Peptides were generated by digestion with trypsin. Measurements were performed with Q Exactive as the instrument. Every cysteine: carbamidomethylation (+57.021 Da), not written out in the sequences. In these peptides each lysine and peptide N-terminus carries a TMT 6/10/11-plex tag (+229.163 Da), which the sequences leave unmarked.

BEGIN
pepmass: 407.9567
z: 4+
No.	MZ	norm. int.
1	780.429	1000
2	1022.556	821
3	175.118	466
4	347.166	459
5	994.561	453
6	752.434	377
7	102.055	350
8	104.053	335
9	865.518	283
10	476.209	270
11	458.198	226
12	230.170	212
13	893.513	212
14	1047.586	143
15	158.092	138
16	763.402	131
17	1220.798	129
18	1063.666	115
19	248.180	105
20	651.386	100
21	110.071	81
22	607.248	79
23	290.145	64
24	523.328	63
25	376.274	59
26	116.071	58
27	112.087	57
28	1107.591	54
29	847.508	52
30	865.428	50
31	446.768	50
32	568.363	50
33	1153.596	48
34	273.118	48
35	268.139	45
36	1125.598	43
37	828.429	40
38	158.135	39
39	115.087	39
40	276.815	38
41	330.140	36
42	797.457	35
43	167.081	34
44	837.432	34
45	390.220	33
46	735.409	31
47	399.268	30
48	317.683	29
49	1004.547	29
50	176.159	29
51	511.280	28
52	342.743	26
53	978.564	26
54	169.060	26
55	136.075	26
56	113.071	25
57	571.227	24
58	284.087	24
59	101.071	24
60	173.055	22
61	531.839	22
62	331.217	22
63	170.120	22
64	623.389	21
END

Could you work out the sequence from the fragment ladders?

The precursor, m/z 407.9567 with charge state 4+, has neutral mass 1627.798 Da.

y ladder as read from the C-terminus, with water plus a proton (19.018) as the base:
y1 175.118: +156.100 = R
y2 290.145: +115.027 = D
y3 347.166: +57.021 = G
y4 476.209: +129.043 = E
y5 607.248: +131.039 = M
Remaining mass between the last y ion and MH+: 1021.56 = a stretch of undetermined residues

b-ion series, N-terminus onward, starting at 1.007 (a proton):
b2 523.328: +522.321 = a gap that may be H + R, after taking off the terminal +229.16 (this step gives no order)
b3 651.386: +128.058 = Q
b4 780.429: +129.043 = E
b5 893.513: +113.084 = L/I
b6 1022.556: +129.043 = E
b7 1153.596: +131.040 = M

Putting the steps together: <522.321>QELEMEGDR. This is not a full sequence. Leu and Ile weigh the same, so both are written L.

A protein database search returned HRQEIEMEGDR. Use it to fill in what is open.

The gap of 522.321 is [TMT6plex]-HR, calculated 522.323.
Peptide mass: 1627.794 Da (calculated).

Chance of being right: 99%
Peak labels:
mz,ion
101.071,immonium Q
102.055,immonium E
104.053,immonium M
110.071,immonium H
112.087,immonium R-NH3
158.092,y1-NH3
173.055,GD internal
175.118,y1
230.170,tag ion
273.118,y2-NH3
290.145,y2
317.683,b3-NH3++
330.140,y3-NH3
347.166,y3
458.198,y4-H2O
476.209,y4
523.328,b2
607.248,y5
623.389,a3
651.386,b3
752.434,a4
763.402,b4-NH3
780.429,b4
865.518,a5
893.513,b5
994.561,a6
1004.547,b6-H2O
1022.556,b6
1125.598,a7
1153.596,b7